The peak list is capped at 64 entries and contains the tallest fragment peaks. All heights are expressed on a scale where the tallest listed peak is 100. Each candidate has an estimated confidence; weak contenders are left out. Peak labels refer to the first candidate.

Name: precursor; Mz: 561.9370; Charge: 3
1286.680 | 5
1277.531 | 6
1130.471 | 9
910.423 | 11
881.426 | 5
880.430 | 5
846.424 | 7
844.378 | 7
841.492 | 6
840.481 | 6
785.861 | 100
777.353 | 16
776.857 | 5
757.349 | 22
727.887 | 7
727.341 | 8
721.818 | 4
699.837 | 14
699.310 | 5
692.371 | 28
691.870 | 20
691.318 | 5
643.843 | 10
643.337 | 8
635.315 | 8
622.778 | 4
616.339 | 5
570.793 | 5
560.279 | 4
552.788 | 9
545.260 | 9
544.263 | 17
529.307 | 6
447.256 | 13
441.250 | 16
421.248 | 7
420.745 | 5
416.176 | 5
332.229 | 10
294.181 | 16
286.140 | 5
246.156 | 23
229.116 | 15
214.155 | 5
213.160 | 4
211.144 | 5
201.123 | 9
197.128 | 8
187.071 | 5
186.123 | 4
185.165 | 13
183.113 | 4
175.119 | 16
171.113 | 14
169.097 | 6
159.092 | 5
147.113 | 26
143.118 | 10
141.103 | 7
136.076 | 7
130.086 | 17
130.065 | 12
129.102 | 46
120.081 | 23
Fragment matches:
147.113 y1
294.181 y2
441.250 y3
727.341 y6
570.793 y9^2
635.315 y10^2
699.837 y11^2
757.349 y12^2
785.861 y13^2
171.113 b2
286.140 b3
129.102 y1-H2O
130.086 y1-NH3
691.318 y11-NH3^2
776.857 y13-H2O^2
777.353 y13-NH3^2
143.118 a2
186.123 internal KG
120.081 immonium F
Sequence: LGDEEREKGNDFFK
Conf.: possible
Lower-ranked matches: IGDEEREKGNDFFK - possible
Leucine and isoleucine cannot be told apart here.

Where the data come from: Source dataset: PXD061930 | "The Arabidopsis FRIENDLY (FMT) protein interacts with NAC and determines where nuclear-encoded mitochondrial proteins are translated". The sample is from Arabidopsis thaliana. Sample conditions: material: seedlings; time: 8 days growth, 6 h biotin labelling; medium: liquid medium; extract: streptavidin-purified biotinylated proteins, on-bead trypsin digest. The peptides result from digestion with trypsin. Data were collected on Q Exactive Plus.